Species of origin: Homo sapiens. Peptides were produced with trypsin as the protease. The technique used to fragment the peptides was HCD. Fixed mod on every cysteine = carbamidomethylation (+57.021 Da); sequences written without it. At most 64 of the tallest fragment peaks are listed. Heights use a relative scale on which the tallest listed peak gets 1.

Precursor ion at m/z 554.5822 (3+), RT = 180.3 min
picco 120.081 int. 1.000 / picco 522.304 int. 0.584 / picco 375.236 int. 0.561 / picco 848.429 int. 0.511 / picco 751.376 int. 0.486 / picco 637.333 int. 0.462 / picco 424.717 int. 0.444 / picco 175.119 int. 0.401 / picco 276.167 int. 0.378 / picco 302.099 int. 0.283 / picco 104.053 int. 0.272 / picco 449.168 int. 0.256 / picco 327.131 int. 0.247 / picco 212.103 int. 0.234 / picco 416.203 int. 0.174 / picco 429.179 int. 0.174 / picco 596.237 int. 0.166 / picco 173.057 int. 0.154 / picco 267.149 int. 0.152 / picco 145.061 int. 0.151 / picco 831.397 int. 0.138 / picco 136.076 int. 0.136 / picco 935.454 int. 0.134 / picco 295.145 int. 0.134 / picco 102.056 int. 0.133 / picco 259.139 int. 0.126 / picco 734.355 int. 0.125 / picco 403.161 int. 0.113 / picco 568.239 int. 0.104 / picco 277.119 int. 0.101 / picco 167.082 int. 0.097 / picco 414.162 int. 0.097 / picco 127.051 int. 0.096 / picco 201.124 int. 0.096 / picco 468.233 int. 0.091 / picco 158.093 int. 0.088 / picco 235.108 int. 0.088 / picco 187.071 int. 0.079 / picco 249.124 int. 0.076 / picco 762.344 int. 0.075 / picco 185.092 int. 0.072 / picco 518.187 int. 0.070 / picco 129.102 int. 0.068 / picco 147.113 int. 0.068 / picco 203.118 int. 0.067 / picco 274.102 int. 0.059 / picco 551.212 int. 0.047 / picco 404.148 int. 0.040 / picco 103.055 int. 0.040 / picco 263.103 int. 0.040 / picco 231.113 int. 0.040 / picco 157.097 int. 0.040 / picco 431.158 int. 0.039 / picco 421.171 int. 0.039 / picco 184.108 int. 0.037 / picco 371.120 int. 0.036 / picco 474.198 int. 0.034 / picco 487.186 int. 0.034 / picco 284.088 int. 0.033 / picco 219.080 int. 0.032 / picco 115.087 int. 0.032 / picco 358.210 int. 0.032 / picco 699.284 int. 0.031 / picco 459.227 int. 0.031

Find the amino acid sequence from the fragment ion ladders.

Precursor m/z = 554.5822, charge = 3+, neutral mass = 1660.725 Da.

y ions: C-terminus first, starting mass water plus a proton (19.018):
y1 175.119: +156.101 = R
y2 276.167: +101.048 = T
y3 375.236: +99.069 = V
y4 522.304: +147.068 = F
y5 637.333: +115.029 = D
y6 751.376: +114.043 = N
y7 848.429: +97.053 = P
y8 935.454: +87.025 = S
Last y ion to whole peptide (MH+): 726.28 = a gap of unknown composition

We read the b series from the N-terminus, starting from a proton (1.007):
b2 173.057: +172.050 = a gap (could be D + G, in either order)
b3 302.099: +129.042 = E
b4 449.168: +147.069 = F
b5 596.237: +147.069 = F

Between the cleavages of b 596.237 and y 935.454, by the precursor mass: 131.05 = M

What the steps support is [172.050]EFFMSPNDFVTR; they leave the rest open.

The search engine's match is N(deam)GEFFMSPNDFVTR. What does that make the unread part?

N(deam)G weighs 172.048, for the gap of 172.050.
The whole peptide comes to 1660.719 Da, against 1660.725 measured.

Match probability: 99%
Peaks accounted for: 102.056 (E immonium), 104.053 (M immonium), 120.081 (F immonium), 145.061 (a2), 157.097 (int(SP-CO)), 158.093 (y1-NH3), 167.082 (int(SP-H2O)), 173.057 (b2), 175.119 (y1), 184.108 (int(PN-CO)), 185.092 (int(SP)), 187.071 (int(GE)), 201.124 (int(VT)), 212.103 (int(PN)), 219.080 (int(MS)), 235.108 (int(DF-CO)), 249.124 (int(EF-CO)), 259.139 (y2-NH3), 263.103 (int(DF)), 267.149 (int(FF-CO)), 274.102 (a3), 276.167 (y2), 277.119 (int(EF)), 284.088 (b3-H2O), 295.145 (int(FF)), 302.099 (b3), 327.131 (int(PND)), 358.210 (y3-NH3), 375.236 (y3), 414.162 (int(SPND)), 416.203 (y7-NH3++), 421.171 (a4), 424.717 (y7++), 431.158 (b4-H2O), 449.168 (b4), 459.227 (y8-H2O++), 468.233 (y8++), 474.198 (int(PNDF)), 522.304 (y4), 568.239 (a5), 596.237 (b5), 637.333 (y5), 734.355 (y6-NH3), 751.376 (y6), 831.397 (y7-NH3), 848.429 (y7), 935.454 (y8)